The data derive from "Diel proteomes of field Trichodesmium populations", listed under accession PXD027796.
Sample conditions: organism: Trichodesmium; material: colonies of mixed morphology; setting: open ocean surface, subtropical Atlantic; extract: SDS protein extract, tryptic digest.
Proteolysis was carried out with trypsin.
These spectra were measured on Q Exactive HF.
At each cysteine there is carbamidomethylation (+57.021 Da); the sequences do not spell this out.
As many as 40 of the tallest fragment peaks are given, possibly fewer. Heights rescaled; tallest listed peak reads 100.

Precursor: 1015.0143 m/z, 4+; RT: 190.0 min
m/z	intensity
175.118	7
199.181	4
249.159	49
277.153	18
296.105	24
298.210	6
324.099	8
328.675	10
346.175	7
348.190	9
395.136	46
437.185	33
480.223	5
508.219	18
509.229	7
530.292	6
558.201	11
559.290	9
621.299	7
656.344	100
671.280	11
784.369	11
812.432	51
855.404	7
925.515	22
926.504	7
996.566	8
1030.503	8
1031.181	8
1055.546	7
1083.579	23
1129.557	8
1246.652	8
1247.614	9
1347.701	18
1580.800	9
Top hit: no confident match